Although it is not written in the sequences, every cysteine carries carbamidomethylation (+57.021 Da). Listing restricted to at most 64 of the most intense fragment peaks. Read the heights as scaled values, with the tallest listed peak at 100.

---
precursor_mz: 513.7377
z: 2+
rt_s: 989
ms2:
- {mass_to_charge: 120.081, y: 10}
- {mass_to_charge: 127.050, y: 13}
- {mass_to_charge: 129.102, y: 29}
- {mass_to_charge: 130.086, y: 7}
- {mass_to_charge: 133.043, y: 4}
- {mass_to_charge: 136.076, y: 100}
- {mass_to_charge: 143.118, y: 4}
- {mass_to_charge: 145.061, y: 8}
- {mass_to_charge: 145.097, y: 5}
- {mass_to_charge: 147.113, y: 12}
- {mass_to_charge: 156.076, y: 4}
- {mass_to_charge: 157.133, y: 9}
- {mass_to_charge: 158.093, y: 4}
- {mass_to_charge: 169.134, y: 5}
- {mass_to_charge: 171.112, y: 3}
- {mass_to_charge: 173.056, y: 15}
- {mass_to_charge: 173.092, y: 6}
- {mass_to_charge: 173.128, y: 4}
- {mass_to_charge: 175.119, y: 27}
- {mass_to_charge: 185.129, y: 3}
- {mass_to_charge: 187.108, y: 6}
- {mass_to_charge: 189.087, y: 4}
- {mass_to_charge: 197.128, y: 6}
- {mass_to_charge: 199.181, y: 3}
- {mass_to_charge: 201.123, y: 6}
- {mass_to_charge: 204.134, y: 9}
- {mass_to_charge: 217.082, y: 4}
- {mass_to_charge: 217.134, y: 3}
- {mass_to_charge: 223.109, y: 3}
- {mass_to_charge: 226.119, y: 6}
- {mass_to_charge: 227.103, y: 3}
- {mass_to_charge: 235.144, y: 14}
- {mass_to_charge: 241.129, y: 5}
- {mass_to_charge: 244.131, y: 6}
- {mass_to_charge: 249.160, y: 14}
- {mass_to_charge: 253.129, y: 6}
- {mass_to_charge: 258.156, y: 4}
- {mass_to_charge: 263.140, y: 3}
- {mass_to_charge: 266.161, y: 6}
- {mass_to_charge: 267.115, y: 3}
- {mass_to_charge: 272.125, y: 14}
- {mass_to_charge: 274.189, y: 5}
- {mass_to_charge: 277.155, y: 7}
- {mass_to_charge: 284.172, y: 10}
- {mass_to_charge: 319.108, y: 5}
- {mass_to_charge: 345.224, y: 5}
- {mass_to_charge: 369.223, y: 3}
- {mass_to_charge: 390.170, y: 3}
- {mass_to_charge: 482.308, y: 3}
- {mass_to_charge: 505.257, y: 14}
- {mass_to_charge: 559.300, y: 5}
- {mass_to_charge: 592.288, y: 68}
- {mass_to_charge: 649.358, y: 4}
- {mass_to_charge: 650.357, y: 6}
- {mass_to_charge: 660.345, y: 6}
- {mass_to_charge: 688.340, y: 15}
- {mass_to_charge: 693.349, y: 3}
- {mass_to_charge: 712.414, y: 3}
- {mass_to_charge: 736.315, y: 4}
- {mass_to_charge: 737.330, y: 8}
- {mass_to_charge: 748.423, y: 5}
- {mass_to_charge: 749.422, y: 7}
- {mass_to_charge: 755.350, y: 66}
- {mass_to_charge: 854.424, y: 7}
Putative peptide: GDVYSCAVR, 0.99
Theoretical neutral mass: 1025.4600 Da
Precursor error: +0.8 ppm
Matched intensity: 57%
Order taken from the database: G1-D2
Marked peaks:
ion	m/z
y1	175.12
y2	274.19
y3	345.22
y4	505.26
y4++	253.13
y5	592.29
y6	755.35
y7	854.42
b2	173.06
b3	272.13
y1-NH3	158.09
a2	145.06
a3	244.13
int. AV-CO	143.12
int. AV	171.11
int. VY-CO	235.14
int. VY	263.14
int. SCA	319.11
immonium C(cam)	133.04
immonium Y	136.08

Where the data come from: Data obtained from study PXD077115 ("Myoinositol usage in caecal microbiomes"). Organism: Gallus gallus. Sample conditions: material: enrichment culture cell pellet from caecal digesta; treatment: 13C-labelled myo-inositol, 1 mM; dose: 1 mM; time: 8 hour incubation; medium: anaerobic minimal medium, 39 °C. The protease used was trypsin. How were the spectra acquired? On Q Exactive HF, using HCD.